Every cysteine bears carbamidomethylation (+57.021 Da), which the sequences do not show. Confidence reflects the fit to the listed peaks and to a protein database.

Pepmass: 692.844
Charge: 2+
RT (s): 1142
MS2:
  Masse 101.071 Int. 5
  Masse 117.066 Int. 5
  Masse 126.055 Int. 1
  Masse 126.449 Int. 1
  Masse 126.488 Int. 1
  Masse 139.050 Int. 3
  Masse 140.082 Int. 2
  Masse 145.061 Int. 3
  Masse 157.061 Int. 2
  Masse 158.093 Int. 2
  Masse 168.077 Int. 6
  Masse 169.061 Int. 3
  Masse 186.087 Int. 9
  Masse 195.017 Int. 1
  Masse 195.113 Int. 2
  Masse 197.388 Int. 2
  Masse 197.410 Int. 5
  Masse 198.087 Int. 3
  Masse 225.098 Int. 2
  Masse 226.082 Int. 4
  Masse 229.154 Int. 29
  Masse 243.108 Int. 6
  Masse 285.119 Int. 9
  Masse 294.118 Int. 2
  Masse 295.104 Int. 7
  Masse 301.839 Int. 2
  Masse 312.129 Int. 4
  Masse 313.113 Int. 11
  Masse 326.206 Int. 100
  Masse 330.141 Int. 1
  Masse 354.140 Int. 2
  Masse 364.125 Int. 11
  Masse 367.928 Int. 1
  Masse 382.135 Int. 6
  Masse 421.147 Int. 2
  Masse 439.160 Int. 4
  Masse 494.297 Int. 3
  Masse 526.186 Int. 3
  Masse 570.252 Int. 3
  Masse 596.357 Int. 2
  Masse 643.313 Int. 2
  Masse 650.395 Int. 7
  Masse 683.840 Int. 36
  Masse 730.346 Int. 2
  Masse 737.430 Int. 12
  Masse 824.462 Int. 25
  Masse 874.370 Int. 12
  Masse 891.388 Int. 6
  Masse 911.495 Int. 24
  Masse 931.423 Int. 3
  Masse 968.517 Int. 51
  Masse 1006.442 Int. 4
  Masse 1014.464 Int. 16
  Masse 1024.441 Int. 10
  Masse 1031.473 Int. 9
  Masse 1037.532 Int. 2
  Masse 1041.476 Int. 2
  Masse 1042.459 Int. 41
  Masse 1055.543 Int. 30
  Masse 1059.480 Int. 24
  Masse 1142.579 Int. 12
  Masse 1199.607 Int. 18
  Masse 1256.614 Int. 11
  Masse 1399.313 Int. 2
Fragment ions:
y2 +PL: 229.15
y3 +P: 326.21
y5 +PA: 494.30
y6 +R: 650.40
y7 +S: 737.43
y8 +S: 824.46
y9 +S: 911.50
y10 +G: 968.52
y11 +S: 1055.54
y12 +S: 1142.58
y13 +G: 1199.61
y14 +G: 1256.61
b2 +QG: 186.09
b3 +G: 243.11
b4 +S: 330.14
b10: 891.39
b12 +PA: 1059.48
y11-H2O: 1037.53
b2-H2O: 168.08
b2-NH3: 169.06
b3-H2O: 225.10
b3-NH3: 226.08
b4-H2O: 312.13
b4-NH3: 313.11
b10-NH3: 874.37
b12-H2O: 1041.48
b12-NH3: 1042.46
b13-NH3²⁺: 570.25
a1: 101.07
a2: 158.09
precursor-H2O²⁺: 683.84
internal GS-CO: 117.07
internal GS: 145.06
internal PP: 195.11
Plausible peptides:
1) QGGSSGSSSRPAPPL (confidence 0.99)
Chemical formula: C56H93N19O22; Calculated monoisotopic mass: 1383.6743 Da; Share of listed intensity explained: 81%; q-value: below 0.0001; From protein: E2 ubiquitin-conjugating enzyme (SMACR_01081, A0A8S8ZKF3); Protein positions: 194-208; Residues the ladder does not order: P11-A12, P14-L15

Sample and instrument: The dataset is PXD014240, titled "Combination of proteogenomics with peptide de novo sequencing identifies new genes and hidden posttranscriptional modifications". The sample was obtained from Sordaria macrospora. Protease for the digest: trypsin.